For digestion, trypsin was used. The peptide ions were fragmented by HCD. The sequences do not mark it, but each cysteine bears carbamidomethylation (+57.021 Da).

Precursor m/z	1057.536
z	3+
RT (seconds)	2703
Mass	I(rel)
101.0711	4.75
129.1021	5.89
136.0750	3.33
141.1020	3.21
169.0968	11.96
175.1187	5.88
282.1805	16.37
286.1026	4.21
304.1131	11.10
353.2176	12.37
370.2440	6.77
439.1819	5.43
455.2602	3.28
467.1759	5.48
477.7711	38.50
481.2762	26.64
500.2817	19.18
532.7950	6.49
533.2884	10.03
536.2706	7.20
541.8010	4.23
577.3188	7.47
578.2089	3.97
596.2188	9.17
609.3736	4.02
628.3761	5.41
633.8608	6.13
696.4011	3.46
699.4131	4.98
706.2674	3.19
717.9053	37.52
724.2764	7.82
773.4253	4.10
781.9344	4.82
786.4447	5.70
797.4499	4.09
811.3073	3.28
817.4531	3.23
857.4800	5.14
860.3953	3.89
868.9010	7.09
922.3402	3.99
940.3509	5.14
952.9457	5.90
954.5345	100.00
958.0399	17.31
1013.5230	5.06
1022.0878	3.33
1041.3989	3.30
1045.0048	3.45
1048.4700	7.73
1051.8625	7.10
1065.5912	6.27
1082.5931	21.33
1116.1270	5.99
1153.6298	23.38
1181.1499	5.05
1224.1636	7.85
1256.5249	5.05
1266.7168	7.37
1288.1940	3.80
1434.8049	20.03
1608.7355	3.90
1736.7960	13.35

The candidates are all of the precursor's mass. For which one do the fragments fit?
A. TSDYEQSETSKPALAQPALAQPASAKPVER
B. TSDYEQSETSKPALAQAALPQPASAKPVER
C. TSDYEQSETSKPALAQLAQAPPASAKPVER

Answer: A, TSDYEQSETSKPALAQPALAQPASAKPVER. The b and y ion matches total 36 for A, 32 for B and 29 for C.

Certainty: 0.99
Identified fragments: 175.1187 y1, 500.2817 y4, 628.3761 y5, 699.4131 y6, 786.4447 y7, 857.4800 y8, 954.5345 y9, 477.7711 y9²⁺, 1082.5931 y10, 541.8010 y10²⁺, 1153.6298 y11, 577.3188 y11²⁺, 1266.7168 y12, 633.8608 y12²⁺, 1434.8049 y14, 717.9053 y14²⁺, 781.9344 y15²⁺, 817.4531 y16²⁺, 958.0399 y19²⁺, 1022.0878 y20²⁺, 1116.1270 y22²⁺, 1224.1636 y24²⁺, 1288.1940 y25²⁺, 304.1131 b3, 467.1759 b4, 596.2188 b5, 724.2764 b6, 811.3073 b7, 940.3509 b8, 1041.3989 b9, 1256.5249 b11, 1608.7355 b15, 1736.7960 b16, 868.9010 b16²⁺, 952.9457 b18²⁺, 1045.0048 b20²⁺, 532.7950 y10-H2O²⁺, 533.2884 y10-NH3²⁺, 773.4253 y15-NH3²⁺, 286.1026 b3-H2O, 578.2089 b5-H2O, 706.2674 b6-H2O, 922.3402 b8-H2O, 860.3953 b16-NH3²⁺, 439.1819 a4, 1051.8625 precursor-NH3³⁺, 141.1020 internal PA-CO, 169.0968 internal PA, 282.1805 internal PAL, 353.2176 internal PALA, 455.2602 internal PASAK, 481.2762 internal PALAQ, 101.0711 immonium Q, 136.0750 immonium Y